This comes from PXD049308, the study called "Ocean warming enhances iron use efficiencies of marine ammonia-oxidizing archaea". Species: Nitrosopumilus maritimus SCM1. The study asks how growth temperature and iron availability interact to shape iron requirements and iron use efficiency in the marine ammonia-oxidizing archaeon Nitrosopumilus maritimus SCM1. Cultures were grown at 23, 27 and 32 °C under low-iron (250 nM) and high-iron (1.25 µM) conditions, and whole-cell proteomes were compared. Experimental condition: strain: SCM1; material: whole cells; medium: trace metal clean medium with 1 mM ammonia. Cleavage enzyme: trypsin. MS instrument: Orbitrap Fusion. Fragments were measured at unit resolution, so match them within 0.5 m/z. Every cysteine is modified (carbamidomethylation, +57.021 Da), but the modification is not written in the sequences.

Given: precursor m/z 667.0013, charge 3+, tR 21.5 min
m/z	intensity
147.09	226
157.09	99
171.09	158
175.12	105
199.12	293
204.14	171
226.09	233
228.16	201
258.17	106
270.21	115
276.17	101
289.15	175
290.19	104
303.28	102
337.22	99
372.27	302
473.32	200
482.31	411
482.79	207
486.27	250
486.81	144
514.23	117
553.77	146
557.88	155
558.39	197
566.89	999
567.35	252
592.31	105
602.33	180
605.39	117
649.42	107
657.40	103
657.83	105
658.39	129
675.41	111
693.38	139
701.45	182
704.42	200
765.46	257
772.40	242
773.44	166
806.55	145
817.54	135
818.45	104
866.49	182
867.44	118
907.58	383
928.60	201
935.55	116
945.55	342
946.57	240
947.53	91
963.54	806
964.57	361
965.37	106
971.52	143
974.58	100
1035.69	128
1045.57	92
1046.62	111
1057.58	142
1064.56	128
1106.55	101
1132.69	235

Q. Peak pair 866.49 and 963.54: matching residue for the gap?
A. The difference is 97.05, which corresponds to proline (P), residue mass 97.05.

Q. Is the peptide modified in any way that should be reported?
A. Yes (oxidation on M4).

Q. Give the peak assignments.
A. 147.09 -> y1 +K, 372.27 -> y3 +PQ, 473.32 -> y4 +T, 765.46 -> y6 +YE, 866.49 -> y7 +T, 963.54 -> y8 +P, 482.31 -> y8²⁺, 1064.56 -> y9 +T, 228.16 -> b2 +VQ, 701.45 -> b7, 772.40 -> b8 +A, 935.55 -> b9 +Y, 567.35 -> b11²⁺ +TP, 258.17 -> y2-NH3, 945.55 -> y8-H2O, 558.39 -> b11-H2O²⁺, 602.33 -> y5 or b6, 867.44 -> y7+i, 946.57 -> y8-H2O+i, 964.57 -> y8+i

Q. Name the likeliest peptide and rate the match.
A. VQLM(+15.99)GGVAYTPTYETPQK
Probability: 0.99
Alternative assignments: none

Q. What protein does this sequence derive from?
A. PEFG-CTERM sorting domain-containing protein (Nmar_0343, A9A455), residues 144 to 161.

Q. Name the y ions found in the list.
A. y1, y3, y4, y6, y7, y8 and y9.

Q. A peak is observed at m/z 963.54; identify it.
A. The annotation at m/z 963.54 is y8, which stands for the last 8 residues (PTYETPQK), charge 1+.